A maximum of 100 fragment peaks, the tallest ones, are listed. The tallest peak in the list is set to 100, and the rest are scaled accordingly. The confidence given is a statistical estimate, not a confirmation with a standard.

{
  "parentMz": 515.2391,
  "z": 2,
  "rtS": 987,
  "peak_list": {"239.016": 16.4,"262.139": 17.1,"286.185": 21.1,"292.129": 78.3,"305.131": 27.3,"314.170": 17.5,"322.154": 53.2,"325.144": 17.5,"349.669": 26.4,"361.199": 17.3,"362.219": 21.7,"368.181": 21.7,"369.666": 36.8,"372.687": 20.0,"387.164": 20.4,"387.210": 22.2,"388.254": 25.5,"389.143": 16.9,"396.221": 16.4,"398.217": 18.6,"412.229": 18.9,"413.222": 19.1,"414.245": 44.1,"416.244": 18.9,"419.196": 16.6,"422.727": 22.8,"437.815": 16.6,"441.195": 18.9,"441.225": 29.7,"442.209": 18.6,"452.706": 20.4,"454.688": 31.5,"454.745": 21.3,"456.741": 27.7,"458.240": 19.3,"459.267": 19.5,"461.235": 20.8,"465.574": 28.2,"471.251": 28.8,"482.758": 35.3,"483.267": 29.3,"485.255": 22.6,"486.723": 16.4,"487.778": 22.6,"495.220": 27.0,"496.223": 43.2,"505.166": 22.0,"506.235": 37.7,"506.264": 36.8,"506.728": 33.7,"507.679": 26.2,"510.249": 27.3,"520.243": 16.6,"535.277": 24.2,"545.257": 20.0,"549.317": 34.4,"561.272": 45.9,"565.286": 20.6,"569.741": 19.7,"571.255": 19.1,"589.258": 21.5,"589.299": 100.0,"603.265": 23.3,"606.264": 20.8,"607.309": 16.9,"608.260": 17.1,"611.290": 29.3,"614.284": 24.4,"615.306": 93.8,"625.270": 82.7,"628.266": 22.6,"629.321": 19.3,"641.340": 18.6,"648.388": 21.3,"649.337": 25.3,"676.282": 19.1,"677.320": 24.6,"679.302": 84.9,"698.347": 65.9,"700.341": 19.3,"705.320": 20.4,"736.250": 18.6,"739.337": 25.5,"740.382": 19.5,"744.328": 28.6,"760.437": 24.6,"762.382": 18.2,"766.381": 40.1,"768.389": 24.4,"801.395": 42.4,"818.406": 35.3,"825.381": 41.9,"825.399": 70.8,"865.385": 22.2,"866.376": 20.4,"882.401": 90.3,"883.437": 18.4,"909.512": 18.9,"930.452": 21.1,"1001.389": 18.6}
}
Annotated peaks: 292.13 b_3 | 496.22 y_4 | 506.24 p-H2O++ | 506.73 p-NH3++ | 625.27 y_5 | 818.41 y_8-CH4SO | 825.38 y_7 | 865.39 y_8-NH3 | 882.40 y_8
Top candidate: FGSLEAMM(+15.99)K
How sure: tentative, 50%
Also possible: FGSLEAM(+15.99)MK (tentative, 45%)
Too few site-determining ions to place the modification firmly.
Protein's organism: Akkermansia muciniphila

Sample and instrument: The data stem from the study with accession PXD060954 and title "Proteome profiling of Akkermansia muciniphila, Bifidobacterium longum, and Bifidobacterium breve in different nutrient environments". Source organism: Akkermansia muciniphila ATCC BAA-835. Experimental condition: strain: ATCC BAA-835; treatment: monoculture; medium: BHI base medium; material: cell pellet; time: 24 h. The sample was digested using trypsin. The spectra were recorded on timsTOF Pro.